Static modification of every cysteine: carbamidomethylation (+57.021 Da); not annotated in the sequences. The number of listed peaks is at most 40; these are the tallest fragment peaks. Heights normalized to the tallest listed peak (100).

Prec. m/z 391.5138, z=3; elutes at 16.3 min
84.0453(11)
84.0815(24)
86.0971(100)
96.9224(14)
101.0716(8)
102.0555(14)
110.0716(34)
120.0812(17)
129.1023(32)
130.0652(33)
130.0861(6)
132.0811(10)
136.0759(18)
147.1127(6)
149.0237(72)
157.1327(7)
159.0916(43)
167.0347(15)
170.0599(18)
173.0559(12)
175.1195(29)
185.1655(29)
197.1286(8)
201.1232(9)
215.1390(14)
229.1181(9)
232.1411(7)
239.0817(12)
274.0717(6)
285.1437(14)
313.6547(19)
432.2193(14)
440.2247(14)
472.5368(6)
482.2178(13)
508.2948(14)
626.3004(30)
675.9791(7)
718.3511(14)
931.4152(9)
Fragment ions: y1 at 175.12, y2 at 232.14, y4 at 432.22, b2 at 215.14, b2-H2O at 197.13, Imm-E-H2O at 84.05, Imm-L/I at 86.10, Imm-E at 102.06, Imm-Y at 136.08
Best candidate: TLDTM(ox)YEAGR [strong, 90%]
PTMs: oxidation on M5 | Formula: C48H77N13O19S | Error: +1.4 ppm | Explained intensity: 28% | Backbone bonds with an ion: 4 of 9 | Species: Homo sapiens | Precursor neutral mass: 1171.520 Da | Residues whose order the peaks leave open: T1-L2, D3-Y6, E7-A8

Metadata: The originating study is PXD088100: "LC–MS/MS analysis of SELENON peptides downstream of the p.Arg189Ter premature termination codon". The sample originates from Homo sapiens. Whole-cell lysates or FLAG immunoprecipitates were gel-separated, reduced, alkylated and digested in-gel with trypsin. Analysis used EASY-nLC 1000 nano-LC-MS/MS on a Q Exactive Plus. Sample conditions: strain: HEK293; material: cultured cells; genotype: expressing SELENON R189* nonsense variant (FLAG-tagged); treatment: sodium selenite; dose: 1 µM; extract: FLAG immunoprecipitation, gel-separated. The enzyme used for digestion was trypsin. Precursor fragmentation: HCD.